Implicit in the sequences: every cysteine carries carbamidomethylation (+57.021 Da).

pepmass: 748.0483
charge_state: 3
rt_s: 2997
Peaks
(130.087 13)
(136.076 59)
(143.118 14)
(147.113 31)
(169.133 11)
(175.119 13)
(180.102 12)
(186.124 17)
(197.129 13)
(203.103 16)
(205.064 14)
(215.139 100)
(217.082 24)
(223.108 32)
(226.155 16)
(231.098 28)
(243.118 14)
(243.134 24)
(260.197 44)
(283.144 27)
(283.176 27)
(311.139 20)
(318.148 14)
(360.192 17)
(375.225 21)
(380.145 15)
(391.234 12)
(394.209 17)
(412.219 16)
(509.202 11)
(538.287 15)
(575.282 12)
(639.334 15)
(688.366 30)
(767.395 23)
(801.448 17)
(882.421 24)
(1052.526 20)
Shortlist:
1) LEPGKEYLIM[Oxidation]GLDGATYDLK (fairly confident)
Elemental formula: C101H160N22O33S
Mass error: -0.4 ppm
Backbone bonds with an ion: 9 of 19
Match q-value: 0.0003
Marked peaks: 130.087 -> y1-NH3; 136.076 -> Imm-Y; 147.113 -> y1; 186.124 -> internal GK; 205.064 -> internal M[Oxidation]G; 215.139 -> a2; 243.134 -> b2; 260.197 -> y2; 283.176 -> internal PGK; 318.148 -> internal IM[Oxidation]G; 375.225 -> y3; 380.145 -> internal TYD; 412.219 -> internal EPGK; 538.287 -> y4; 575.282 -> internal PGKEY; 639.334 -> y5; 688.366 -> internal PGKEYL; 767.395 -> y7; 882.421 -> y8; 1052.526 -> y10

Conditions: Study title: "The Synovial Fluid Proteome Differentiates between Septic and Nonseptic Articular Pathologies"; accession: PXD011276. Species: Equus caballus. Experimental condition: material: synovial fluid; health: healthy; collection: post mortem, abattoir; extract: ProteoMiner low-abundance protein enrichment, on-bead tryptic digest. Digested with trypsin. Which instrument? Q Exactive.